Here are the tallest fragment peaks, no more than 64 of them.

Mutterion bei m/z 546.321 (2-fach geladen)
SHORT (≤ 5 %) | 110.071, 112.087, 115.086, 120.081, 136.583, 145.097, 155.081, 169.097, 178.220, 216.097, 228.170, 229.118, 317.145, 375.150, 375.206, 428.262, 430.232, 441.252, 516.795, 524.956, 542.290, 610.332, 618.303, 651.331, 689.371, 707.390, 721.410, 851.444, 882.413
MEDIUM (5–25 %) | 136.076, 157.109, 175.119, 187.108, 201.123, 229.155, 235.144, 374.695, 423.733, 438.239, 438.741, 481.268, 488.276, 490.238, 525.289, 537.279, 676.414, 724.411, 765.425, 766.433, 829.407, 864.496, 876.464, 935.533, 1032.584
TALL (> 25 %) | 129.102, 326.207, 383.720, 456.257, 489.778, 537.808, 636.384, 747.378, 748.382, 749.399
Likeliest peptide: RAVEPGRPPL [99%]
Mods: none; Elemental formula: C48H82N16O13; Calculated monoisotopic mass: 1090.6247 Da; Intensity explained: 43%; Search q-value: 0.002; Protein: E3 ubiquitin-protein ligase RNF187 (RNF187, Q5TA31); Protein positions: 59-68; Measured neutral mass: 1090.627 Da
Annotated peaks:
ion	m/z
Imm-R-17	112.087
internal PG	155.081
internal VE-28	201.123
internal VE	229.118
y2	229.155
y3	326.207
b7-17^2	375.206
b7^2	383.720
b8-17^2	423.733
a4	428.262
b4	456.257
p-17^2	537.808
b6	610.332
y6	636.384
b7-17	749.399
y7	765.425
b7	766.433
y8	864.496
y9	935.533

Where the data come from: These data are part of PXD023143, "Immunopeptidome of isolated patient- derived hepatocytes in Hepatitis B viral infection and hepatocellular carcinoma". Sample species: Homo sapiens. Conditions of this sample: extract: HLA-I bound peptides (immunoprecipitation). Take into account that no protease digestion was applied to these peptides. Recorded with HCD fragmentation (instrument: Orbitrap Fusion Lumos).